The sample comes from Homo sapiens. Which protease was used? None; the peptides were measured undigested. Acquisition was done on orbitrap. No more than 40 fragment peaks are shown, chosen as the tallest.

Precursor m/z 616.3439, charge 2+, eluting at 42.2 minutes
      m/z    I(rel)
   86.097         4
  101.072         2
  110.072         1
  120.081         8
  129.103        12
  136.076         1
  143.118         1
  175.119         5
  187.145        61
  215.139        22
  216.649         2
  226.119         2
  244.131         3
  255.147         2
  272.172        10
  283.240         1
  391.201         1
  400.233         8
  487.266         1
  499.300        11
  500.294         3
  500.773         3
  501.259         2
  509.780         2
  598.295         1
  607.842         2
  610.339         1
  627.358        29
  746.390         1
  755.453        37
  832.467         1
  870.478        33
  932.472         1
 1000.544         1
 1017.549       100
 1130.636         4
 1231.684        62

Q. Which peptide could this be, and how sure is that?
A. TIFDKQVQPR
Posterior probability: 99%

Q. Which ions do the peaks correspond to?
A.
imm. L/I: 86.097
imm. Q: 101.072
imm. F: 120.081
y1: 175.119
a2: 187.145
b2: 215.139
QP internal: 226.119
DK internal: 244.131
y2-NH3: 255.147
y2: 272.172
FDK internal: 391.201
y3: 400.233
y4: 499.300
y5: 627.358
y6: 755.453
y7: 870.478
y8: 1017.549
y9: 1130.636
p: 1231.684

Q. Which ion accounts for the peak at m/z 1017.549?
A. The m/z 1017.549 peak is y8, meaning the last 8 residues (FDKQVQPR), charge 1+.

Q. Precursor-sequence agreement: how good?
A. Against the calculated m/z of 616.3433, the error is +1.0 ppm.

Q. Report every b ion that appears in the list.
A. b2.

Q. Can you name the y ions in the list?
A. y1, y2, y3, y4, y5, y6, y7, y8 and y9.